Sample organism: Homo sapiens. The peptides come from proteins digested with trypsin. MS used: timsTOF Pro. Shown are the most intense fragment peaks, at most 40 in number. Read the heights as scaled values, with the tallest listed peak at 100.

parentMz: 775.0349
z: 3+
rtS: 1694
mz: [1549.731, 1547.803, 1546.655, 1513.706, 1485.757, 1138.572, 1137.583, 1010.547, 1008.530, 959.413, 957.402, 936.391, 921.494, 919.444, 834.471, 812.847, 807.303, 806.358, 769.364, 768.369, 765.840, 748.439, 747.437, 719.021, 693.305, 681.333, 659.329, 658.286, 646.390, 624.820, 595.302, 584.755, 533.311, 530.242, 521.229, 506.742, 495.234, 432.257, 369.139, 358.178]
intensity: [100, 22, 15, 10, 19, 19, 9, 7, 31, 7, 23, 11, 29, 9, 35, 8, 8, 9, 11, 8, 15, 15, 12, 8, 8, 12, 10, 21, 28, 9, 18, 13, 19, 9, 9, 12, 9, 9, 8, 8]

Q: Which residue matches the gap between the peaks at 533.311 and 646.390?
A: A difference of 113.079 is observed; it matches leucine or isoleucine (L/I), residue mass 113.084.

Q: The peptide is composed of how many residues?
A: 22 residues.

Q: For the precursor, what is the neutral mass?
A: 2322.083 Da = 3 × (m/z − 1.00728).

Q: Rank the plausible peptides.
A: AGTHQVSM[Oxidation]ETQESSSTLTVASR - 0.99

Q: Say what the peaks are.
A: 432.257 -> y4 | 533.311 -> y5 | 646.390 -> y6 | 747.437 -> y7 | 834.471 -> y8 | 921.494 -> y9 | 1008.530 -> y10 | 1137.583 -> y11 | 495.234 -> b5 | 681.333 -> b7 | 957.402 -> b9 | 658.286 -> b12 2+ | 521.229 -> b10-NH3 2+ | 584.755 -> b11-H2O 2+ | 769.364 -> p-NH3 3+